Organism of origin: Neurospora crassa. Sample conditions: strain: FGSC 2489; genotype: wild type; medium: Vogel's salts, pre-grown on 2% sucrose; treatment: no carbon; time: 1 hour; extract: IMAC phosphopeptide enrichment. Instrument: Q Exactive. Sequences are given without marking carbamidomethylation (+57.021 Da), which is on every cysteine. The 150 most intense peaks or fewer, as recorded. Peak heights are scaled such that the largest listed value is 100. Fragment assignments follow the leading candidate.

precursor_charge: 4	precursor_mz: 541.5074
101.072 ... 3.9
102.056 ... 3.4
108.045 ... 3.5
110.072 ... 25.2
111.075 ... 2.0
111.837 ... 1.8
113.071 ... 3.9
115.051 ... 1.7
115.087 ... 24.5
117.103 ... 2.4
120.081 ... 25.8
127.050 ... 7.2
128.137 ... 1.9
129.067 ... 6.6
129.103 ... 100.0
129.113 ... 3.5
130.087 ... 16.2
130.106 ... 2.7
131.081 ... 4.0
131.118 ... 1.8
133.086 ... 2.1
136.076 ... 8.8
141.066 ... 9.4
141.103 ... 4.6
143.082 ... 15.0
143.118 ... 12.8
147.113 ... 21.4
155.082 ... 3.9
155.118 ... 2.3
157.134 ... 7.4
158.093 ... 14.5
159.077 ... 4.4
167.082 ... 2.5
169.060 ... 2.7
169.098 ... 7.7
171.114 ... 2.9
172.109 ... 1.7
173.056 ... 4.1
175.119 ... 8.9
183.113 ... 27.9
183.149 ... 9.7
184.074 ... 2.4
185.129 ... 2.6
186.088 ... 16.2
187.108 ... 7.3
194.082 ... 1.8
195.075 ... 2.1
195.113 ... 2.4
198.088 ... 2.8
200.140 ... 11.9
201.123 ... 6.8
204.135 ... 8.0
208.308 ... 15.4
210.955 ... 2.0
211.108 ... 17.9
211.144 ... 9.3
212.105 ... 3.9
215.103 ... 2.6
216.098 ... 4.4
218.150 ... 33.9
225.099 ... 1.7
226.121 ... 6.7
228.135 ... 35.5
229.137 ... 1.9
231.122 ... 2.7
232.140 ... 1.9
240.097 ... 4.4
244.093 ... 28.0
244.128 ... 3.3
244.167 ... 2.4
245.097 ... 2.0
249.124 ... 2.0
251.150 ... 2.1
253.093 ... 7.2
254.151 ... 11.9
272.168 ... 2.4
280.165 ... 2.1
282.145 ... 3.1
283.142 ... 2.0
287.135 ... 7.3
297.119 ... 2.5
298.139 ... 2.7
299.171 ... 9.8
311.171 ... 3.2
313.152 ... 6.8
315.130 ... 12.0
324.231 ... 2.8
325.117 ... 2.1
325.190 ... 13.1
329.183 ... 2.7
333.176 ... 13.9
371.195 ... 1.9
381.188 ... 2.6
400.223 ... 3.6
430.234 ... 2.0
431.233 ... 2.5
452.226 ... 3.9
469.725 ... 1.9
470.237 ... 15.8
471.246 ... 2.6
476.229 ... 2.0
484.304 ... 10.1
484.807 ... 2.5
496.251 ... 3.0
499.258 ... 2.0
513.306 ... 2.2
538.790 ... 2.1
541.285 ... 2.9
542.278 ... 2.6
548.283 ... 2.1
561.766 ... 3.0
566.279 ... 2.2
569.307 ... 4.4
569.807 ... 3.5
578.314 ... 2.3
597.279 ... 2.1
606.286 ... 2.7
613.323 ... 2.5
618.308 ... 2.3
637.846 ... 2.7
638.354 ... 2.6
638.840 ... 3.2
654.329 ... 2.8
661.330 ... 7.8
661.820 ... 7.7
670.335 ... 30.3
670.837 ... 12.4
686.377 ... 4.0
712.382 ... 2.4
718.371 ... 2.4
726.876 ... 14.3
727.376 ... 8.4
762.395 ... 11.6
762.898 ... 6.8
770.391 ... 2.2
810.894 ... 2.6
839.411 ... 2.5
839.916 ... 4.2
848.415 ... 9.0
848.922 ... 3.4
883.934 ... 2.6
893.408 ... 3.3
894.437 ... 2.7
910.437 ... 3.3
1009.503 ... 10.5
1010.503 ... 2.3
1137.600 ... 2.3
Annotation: imm. E at 102.056; imm. H at 110.072; imm. H 13C at 111.075; y1-H2O at 129.103; y1-NH3 at 130.087; y1-H2O 13C at 130.106; y1 at 147.113; a2 at 200.140; y2-NH3 at 201.123; b2-NH3 at 211.108; y2 at 218.150; b2 at 228.135; b2 13C at 229.137; internal AGD at 244.093; internal AGD 13C at 245.097; b3-NH3 at 282.145; b3 at 299.171; internal AAGD at 315.130; y3 at 333.176; internal KHD at 381.188; internal SDKV at 430.234; y4-H2O at 452.226; y4 at 470.237; y4 13C at 471.246; b12-H2O^2+ at 569.307; b12-H2O^2+ 13C at 569.807; y12-H3PO4^2+ at 670.335; y12-H3PO4^2+ 13C at 670.837; y6 at 712.382; y13-H3PO4^2+ at 726.876; y13-H3PO4^2+ 13C at 727.376; y14-H3PO4^2+ at 762.395; y14-H3PO4^2+ 13C at 762.898; y16-H3PO4^2+ at 848.415; y16-H3PO4^2+ 13C at 848.922; y17-H3PO4^2+ at 883.934; b10-H2O at 910.437; y9-H3PO4 at 1009.503; y9-H3PO4 13C at 1010.503; b12-H2O at 1137.600
Possible peptides:
1. LNAAGDAISDKVS(+79.97)ENKHDAK: probable
Modifications: phosphorylation on S13; Formula: C86H144N27O36P; Monoisotopic mass: 2162.0005 Da; Precursor error: +0.0 ppm; Intensity explained: 48%; Bonds covered: 7 of 19